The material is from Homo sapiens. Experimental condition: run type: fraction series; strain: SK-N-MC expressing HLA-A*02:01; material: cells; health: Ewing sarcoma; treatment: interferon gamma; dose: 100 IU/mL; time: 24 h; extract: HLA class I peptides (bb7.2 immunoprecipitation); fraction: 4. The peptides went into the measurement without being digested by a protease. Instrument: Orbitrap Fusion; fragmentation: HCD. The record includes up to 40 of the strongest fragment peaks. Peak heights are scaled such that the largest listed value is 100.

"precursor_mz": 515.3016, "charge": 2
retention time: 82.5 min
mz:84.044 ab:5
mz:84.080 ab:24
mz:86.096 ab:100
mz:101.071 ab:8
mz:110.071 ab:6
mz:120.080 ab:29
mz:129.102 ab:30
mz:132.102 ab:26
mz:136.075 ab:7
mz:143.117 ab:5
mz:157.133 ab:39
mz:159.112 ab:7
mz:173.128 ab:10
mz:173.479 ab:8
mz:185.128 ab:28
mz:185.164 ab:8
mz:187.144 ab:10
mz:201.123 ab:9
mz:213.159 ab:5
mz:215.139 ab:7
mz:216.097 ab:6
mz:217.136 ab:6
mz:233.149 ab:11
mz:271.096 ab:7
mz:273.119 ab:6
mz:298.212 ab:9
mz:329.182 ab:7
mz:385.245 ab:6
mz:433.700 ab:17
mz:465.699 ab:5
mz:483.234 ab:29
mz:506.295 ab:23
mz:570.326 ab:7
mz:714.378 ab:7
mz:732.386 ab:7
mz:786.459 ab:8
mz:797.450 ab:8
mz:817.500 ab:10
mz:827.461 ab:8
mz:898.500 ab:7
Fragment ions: y(1) +L (132.102), y(2) +T (233.149), y(7) (732.386), b(2) +AL (185.128), b(3) +L (298.212), b(4) +S (385.245), b(6) +GQ (570.326), b(8) +LN (797.450), b(9) +T (898.500), y(2)-H2O (215.139), y(3)-H2O (329.182), y(7)-H2O (714.378), y(8)-H2O (827.461), a(2) (157.133), precursor-H2O^2+ (506.295), internal-LS-CO (173.128), internal-LS (201.123), internal-NT (216.097), internal-SGQ (273.119), Q-NH3 immonium (84.044), L/I immonium (86.096), Q immonium (101.071)
ID: ALLSGQLNTL (almost certain, 99%)
PTMs: none; Chemical formula: C45H80N12O15; Mass error: +2.0 ppm; Explained intensity: 61%; Cleavages seen: 6 of 9; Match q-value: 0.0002; Taxon: Homo sapiens; Order taken from the database: A1-L2, G5-Q6, L7-N8